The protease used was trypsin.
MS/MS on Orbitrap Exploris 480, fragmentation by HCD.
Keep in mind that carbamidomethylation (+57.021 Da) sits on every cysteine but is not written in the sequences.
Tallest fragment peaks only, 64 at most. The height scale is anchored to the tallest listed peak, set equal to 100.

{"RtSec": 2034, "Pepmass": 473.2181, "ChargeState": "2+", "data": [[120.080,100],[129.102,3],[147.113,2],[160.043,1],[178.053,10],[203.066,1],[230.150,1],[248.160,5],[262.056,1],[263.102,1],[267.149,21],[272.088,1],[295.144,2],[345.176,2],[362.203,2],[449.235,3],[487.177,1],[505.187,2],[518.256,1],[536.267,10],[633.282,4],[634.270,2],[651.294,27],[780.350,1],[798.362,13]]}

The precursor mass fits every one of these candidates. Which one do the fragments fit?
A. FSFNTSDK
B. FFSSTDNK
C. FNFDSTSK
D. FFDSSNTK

D = FFDSSNTK.

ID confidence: secure
Ions assigned:
mz,ion
120.080,immonium F
129.102,y1-H2O
147.113,y1
203.066,int DS
230.150,y2-H2O
248.160,y2
263.102,int FD
267.149,a2
295.144,b2
345.176,y3-NH3
362.203,y3
449.235,y4
518.256,y5-H2O
536.267,y5
633.282,y6-H2O
634.270,y6-NH3
651.294,y6
780.350,y7-H2O
798.362,y7